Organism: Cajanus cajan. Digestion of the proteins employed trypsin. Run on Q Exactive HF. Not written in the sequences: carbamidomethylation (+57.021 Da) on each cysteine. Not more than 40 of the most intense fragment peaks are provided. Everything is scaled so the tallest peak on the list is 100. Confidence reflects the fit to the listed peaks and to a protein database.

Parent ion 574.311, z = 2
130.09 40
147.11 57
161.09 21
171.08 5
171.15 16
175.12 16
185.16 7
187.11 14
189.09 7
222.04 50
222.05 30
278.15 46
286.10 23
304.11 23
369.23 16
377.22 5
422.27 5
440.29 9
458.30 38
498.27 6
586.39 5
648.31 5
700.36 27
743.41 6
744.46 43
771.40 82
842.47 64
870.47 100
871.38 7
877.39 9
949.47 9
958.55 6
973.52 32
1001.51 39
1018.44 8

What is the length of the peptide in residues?
Its length is 10 residues.

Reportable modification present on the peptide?
Nope.

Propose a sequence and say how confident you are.
VVSREEAVMK, probability 0.99

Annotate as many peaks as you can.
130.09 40 y1-NH3
147.11 57 y1
161.09 21 ?
171.08 5 ?
171.15 16 a2
175.12 16 ?
185.16 7 ?
187.11 14 int. VS
189.09 7 ?
222.04 50 ?
222.05 30 ?
278.15 46 y2
286.10 23 ?
304.11 23 ?
369.23 16 ?
377.22 5 y3
422.27 5 ?
440.29 9 ?
458.30 38 ?
498.27 6 ?
586.39 5 ?
648.31 5 ?
700.36 27 b6
743.41 6 a7
744.46 43 ?
771.40 82 b7
842.47 64 a8
870.47 100 b8
871.38 7 ?
877.39 9 ?
949.47 9 y8
958.55 6 ?
973.52 32 a9
1001.51 39 b9
1018.44 8 ?